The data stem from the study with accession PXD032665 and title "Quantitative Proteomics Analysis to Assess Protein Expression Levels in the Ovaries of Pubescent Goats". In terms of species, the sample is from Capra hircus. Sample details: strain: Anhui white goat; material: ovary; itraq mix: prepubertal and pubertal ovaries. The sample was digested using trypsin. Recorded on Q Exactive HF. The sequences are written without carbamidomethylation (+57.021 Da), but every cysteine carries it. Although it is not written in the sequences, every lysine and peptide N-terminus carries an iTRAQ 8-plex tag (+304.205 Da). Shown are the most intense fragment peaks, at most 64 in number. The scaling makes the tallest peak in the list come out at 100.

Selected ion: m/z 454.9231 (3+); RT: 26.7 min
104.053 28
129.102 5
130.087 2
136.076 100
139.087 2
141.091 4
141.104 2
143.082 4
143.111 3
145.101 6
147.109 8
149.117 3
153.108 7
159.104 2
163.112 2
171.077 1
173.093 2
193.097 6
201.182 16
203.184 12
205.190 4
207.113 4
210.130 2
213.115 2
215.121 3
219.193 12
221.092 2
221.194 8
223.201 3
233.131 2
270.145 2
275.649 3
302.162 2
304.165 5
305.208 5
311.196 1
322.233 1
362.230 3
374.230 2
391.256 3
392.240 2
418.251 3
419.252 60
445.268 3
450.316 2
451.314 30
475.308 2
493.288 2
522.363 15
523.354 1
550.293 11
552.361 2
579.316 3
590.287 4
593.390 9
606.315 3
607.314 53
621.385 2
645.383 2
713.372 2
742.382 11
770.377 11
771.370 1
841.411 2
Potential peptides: {"NMGYAAK": "confident"}
Modifications: only the fixed ones
Chemical formula: C46[13C]14H99N15[15N]2O16S
Error: -8.2 ppm
Cleavages seen: 6 of 6
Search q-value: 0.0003
Protein match: Charged multivesicular body protein 4B (CHMP4B, A0A452EQ33)
Residues: 108-114
Observed mass: 1361.747 Da
Residues the ladder does not order: none
Peak labels:
ion	m/z
y1 +K	451.314
y3 +AA	593.390
b1 +N	419.252
b2 +M	550.293
b3 +G	607.314
b4 +Y	770.377
b5 +A	841.411
b3-NH3	590.287
a1	391.256
a3	579.316
a4	742.382
int. AA	143.082
int. GY-CO	193.097
int. GY	221.092
immonium M	104.053
immonium Y	136.076
cleaved tag	305.208